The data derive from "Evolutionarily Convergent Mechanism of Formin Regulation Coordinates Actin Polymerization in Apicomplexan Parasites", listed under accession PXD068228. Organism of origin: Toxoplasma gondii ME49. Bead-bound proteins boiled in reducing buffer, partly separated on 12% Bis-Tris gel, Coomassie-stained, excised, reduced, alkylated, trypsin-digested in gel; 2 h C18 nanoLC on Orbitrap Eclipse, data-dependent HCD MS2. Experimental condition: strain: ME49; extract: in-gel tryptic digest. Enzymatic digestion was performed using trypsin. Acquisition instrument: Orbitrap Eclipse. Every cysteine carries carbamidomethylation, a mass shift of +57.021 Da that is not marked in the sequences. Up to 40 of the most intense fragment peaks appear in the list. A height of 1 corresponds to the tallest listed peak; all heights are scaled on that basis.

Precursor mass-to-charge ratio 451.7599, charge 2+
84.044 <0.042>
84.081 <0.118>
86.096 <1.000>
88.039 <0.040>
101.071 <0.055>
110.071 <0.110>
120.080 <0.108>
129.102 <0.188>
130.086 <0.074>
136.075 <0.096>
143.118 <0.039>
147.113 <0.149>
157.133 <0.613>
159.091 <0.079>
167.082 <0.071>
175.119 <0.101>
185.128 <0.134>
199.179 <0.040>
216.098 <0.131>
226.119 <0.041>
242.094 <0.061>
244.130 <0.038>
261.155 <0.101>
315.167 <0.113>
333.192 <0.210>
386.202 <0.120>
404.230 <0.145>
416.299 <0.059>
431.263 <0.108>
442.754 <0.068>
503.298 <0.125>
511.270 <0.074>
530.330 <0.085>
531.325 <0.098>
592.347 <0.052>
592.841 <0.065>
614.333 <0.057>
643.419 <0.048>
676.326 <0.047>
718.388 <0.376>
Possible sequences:
1. ALSQVAWK 0.99
PTMs: none
Calculated monoisotopic mass: 901.5022 Da
Precursor error: +3.4 ppm
Explained intensity: 72%
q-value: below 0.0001
Protein's organism: Toxoplasma gondii
Order not shown by the fragments: A1-L2, S3-Q4
Labelled peaks: 84.044: imm Q-NH3; 84.081: imm K-NH3; 86.096: imm L/I; 101.071: imm Q; 129.102: y(1)-H2O; 130.086: y(1)-NH3; 147.113: y(1); 157.133: a(2); 159.091: imm W; 185.128: b(2); 216.098: int SQ; 315.167: int SQV; 333.192: y(2); 386.202: int SQVA; 404.230: y(3); 442.754: p-H2O(2+); 503.298: y(4); 614.333: y(5)-NH3; 718.388: y(6)